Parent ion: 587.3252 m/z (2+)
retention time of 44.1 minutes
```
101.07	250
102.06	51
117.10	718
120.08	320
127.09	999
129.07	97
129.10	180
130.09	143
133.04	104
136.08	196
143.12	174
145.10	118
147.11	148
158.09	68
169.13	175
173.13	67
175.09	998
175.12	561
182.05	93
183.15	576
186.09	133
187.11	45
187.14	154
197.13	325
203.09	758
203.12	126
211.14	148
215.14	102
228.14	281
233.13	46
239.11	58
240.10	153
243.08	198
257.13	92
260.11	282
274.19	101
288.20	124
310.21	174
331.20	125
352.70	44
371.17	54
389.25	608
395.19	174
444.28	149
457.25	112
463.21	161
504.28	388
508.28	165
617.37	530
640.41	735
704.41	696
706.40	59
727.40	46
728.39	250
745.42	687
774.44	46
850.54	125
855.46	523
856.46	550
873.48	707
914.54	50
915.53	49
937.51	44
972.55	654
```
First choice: VC(+57.02)PIPVIM(+15.99)TK, high
Explained intensity: 18% | From protein: Selenium metabolism protein YedF (HMPREF9195_00115, A0AA87TG10) | Protein positions: 10-19 | Observed mass: 1172.636 Da | Order taken from the database: V1-C2, P3-I4, P5-V6, M8-T9
Peak identities:
mz,ion
129.10,y1-H2O+
130.09,y1-NH3+
133.04,imm C(cam)
147.11,y1+
260.11,b2+
331.20,y3-CH4SO+
352.70,y6++
395.19,y3+
444.28,y4-CH4SO+
508.28,y4+
640.41,y6-CH4SO+
704.41,y6+
850.54,y8-CH4SO+
914.54,y8+

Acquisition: Recorded for this sample: organism: Treponema sp. T19; material: cell pellet. Protease: trypsin. Analysis was carried out on Q Exactive.